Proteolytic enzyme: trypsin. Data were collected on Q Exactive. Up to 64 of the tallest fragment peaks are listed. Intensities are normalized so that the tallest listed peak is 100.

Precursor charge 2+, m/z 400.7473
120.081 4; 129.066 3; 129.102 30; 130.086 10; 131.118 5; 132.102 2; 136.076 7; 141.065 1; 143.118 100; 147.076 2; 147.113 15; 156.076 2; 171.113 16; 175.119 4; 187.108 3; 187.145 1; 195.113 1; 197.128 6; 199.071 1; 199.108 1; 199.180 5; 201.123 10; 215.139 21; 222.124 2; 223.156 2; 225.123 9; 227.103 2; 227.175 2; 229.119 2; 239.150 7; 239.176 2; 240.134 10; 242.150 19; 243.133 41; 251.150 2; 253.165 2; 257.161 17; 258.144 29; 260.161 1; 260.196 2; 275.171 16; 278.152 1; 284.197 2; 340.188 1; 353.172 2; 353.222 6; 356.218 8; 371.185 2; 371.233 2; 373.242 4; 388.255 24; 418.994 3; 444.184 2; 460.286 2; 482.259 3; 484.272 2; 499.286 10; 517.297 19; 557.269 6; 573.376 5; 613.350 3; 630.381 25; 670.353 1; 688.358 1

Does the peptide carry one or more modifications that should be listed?
None.

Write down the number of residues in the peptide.
The peptide is 7 residues long.

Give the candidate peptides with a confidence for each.
GLLELQK
Match probability: 99%

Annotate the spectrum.
m/z 129.102: y1-H2O+
m/z 130.086: y1-NH3+
m/z 143.118: a2+
m/z 147.113: y1+
m/z 171.113: b2+
m/z 199.180: int(LL-CO)
m/z 215.139: int(LE-CO)
m/z 225.123: int(LE-H2O)
m/z 227.175: int(LL)
m/z 242.150: int(LQ)
m/z 243.133: int(LE)
m/z 257.161: y2-H2O+
m/z 258.144: y2-NH3+
m/z 275.171: y2+
m/z 284.197: b3+
m/z 356.218: int(LLE)
m/z 388.255: y3+
m/z 484.272: int(LELQ)
m/z 499.286: y4-H2O+
m/z 517.297: y4+
m/z 613.350: y5-NH3+
m/z 630.381: y5+

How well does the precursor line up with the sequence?
The calculated value is m/z 400.7475, and the resulting error is -0.4 ppm.

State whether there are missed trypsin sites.
None were missed.

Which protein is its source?
Adenylyl-sulfate kinase (AA0117_g260, A0A177DT11, Alternaria alternata), residues 201 to 207.

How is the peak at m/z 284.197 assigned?
m/z 284.197 represents b3+, namely the first 3 residues (GLL), charge 1+.